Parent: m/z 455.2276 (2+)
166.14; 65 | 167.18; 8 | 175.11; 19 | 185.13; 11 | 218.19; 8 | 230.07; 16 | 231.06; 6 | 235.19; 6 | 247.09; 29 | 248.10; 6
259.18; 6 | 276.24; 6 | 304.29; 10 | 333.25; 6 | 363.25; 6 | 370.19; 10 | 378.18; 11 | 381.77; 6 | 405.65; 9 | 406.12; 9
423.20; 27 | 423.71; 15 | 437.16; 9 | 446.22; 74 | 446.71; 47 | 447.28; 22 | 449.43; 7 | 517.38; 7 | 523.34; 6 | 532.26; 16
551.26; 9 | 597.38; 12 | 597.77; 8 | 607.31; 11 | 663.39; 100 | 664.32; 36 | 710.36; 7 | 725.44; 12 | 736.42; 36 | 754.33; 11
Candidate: VM(ox)MSNIAK
Match confidence: fairly high, 95%
Mods: oxidation on M2 | Formula: C37H68N10O12S2 | Cleavages seen: 4 of 7 | Source protein: Uncharacterized protein (AB1Y20_018840, A0AB34JQK4) | Residues: 123-130 | Taxon: Prymnesium parvum | Order not shown by the fragments: S4-I6, A7-K8
Assigned peaks:
166.14; 65 "none" | 167.18; 8 "none" | 175.11; 19 "none" | 185.13; 11 "none" | 218.19; 8 "y2" | 230.07; 16 "none" | 231.06; 6 "none" | 235.19; 6 "none" | 247.09; 29 "b2" | 248.10; 6 "none"
259.18; 6 "none" | 276.24; 6 "none" | 304.29; 10 "none" | 333.25; 6 "none" | 363.25; 6 "none" | 370.19; 10 "none" | 378.18; 11 "b3" | 381.77; 6 "none" | 405.65; 9 "y7(2+)" | 406.12; 9 "none"
423.20; 27 "none" | 423.71; 15 "none" | 437.16; 9 "none" | 446.22; 74 "precursor-H2O(2+)" | 446.71; 47 "none" | 447.28; 22 "none" | 449.43; 7 "none" | 517.38; 7 "none" | 523.34; 6 "none" | 532.26; 16 "y5"
551.26; 9 "a5" | 597.38; 12 "none" | 597.77; 8 "none" | 607.31; 11 "none" | 663.39; 100 "y6" | 664.32; 36 "y6 13C" | 710.36; 7 "none" | 725.44; 12 "none" | 736.42; 36 "none" | 754.33; 11 "none"

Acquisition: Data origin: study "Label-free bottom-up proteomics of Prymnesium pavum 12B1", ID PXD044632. The origin of the sample is Prymnesium parvum. Experimental condition: strain: 12B1; material: lyophilized cell pellet; extract: tryptic peptides (urea/SDS lysate). Cleaved with trypsin. MS2 spectra: CID, acquired on Orbitrap Fusion. Fragment m/z values are accurate only to about 0.5.